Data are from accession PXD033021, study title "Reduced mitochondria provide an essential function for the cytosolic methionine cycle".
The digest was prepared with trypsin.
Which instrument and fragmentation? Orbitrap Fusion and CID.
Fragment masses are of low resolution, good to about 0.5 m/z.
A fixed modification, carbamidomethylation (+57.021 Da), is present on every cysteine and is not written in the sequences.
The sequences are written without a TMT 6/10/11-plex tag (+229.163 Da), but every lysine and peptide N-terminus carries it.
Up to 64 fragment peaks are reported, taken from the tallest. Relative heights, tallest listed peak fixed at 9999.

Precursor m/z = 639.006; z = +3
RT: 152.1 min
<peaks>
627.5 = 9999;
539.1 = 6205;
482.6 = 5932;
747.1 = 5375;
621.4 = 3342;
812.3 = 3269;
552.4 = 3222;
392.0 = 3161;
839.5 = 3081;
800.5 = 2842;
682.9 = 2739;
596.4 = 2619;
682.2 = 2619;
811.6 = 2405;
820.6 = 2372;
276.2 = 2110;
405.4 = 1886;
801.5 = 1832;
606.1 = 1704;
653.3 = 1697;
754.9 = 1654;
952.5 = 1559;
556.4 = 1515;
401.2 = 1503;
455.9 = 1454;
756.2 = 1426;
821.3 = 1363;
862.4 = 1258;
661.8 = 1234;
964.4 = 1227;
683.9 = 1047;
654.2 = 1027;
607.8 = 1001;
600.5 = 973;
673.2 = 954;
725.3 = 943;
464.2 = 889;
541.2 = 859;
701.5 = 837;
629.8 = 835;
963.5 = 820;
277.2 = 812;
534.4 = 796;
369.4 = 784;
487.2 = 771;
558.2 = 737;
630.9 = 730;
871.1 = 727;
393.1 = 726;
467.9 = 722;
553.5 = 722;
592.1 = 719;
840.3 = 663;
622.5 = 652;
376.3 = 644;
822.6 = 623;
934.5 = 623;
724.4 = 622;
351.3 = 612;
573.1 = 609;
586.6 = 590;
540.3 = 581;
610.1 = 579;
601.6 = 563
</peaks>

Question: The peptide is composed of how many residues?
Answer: The peptide is 15 residues long.

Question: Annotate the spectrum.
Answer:
ion	m/z
y2 +TR	276.2
y3 +E	405.4
y4 +F	552.4
y5 +T	653.3
y6 +A	724.4
y7 +D	839.5
y8 +L	952.5
y10^2 +VY	607.8
b4	600.5
b5 +T	701.5
b6 +V	800.5
b7 +Y	963.5
b7^2	482.6
b8^2 +L	539.1
b9^2 +D	596.4
b12^2 +ATF	756.2
b13^2 +E	820.6
b14^2 +T	871.1
y4-18	534.4
y8-18^2	467.9
b12-18^2	747.1
b13-18^2	811.6
y4+i	553.5
b6+i	801.5
y7+i	840.3

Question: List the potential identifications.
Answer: ADAITVYLDATFETR
Probability: 0.99